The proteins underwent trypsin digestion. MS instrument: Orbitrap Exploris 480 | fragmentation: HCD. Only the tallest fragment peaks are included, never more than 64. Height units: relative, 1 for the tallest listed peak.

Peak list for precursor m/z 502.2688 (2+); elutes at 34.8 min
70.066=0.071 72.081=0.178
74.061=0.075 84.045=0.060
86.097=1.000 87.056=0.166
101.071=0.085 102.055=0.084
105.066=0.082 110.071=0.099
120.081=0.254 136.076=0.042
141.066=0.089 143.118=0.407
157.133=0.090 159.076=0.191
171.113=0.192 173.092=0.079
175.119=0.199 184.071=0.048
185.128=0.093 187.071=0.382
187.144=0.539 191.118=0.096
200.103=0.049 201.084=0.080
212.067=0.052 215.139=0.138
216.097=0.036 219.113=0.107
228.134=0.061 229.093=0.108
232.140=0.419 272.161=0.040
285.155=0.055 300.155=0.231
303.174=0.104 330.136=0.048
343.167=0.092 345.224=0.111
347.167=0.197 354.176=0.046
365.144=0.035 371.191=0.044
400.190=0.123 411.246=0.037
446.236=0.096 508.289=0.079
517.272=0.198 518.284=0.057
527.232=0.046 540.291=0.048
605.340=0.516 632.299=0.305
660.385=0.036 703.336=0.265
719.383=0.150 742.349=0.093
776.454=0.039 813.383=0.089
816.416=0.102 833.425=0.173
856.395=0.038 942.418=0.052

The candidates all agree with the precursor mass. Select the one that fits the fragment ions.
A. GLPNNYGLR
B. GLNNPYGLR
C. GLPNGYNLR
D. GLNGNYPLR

Answer: B

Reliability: 0.99
Matched peaks: 175.119: y1 | 345.224: y3 | 508.289: y4 | 605.340: y5 | 303.174: y5^2 | 719.383: y6 | 833.425: y7 | 171.113: b2 | 285.155: b3 | 143.118: a2 | 70.066: imm(P) | 86.097: imm(L/I) | 87.056: imm(N) | 136.076: imm(Y)